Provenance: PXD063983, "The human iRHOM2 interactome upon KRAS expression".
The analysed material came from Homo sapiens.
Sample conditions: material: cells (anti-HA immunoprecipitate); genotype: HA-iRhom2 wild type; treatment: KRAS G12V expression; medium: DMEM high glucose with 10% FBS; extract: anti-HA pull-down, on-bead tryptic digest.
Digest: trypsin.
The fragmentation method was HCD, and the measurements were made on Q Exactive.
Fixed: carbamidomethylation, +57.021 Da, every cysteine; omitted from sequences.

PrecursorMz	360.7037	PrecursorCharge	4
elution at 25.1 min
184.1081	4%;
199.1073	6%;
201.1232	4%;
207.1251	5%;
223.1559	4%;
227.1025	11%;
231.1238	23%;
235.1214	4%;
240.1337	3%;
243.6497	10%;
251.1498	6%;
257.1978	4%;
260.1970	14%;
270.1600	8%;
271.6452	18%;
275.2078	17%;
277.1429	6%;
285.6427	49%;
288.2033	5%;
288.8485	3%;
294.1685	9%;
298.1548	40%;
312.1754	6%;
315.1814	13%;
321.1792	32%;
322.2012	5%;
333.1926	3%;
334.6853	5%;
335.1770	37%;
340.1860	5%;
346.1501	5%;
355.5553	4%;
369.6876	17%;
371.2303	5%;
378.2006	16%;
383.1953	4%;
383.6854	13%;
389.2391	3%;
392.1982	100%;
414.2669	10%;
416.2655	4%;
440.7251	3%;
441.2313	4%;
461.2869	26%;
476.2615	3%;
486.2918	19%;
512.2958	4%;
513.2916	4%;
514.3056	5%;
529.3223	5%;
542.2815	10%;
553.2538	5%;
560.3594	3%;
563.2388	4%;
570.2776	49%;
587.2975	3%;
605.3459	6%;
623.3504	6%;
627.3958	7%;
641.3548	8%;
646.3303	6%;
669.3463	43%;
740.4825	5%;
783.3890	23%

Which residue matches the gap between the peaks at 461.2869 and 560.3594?
Delta = 99.0725; match: valine (V) (residue mass 99.0684).

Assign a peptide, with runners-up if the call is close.
HRFEVNPVWKK
Estimated confidence: high
Runners-up: -

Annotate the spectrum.
| m/z | ion |
|---|---|
| 257.1978 | y2-H2O |
| 275.2078 | y2 |
| 277.1429 | b2-NH3 |
| 285.6427 | b4 2+ |
| 294.1685 | b2 |
| 315.1814 | WK internal |
| 335.1770 | b5 2+ |
| 383.1953 | b6-H2O 2+ |
| 383.6854 | b6-NH3 2+ |
| 392.1982 | b6 2+ |
| 440.7251 | b7 2+ |
| 441.2313 | b3 |
| 461.2869 | y3 |
| 542.2815 | a4 |
| 553.2538 | b4-NH3 |
| 560.3594 | y4 |
| 570.2776 | b4 |
| 641.3548 | a5 |
| 669.3463 | b5 |
| 783.3890 | b6 |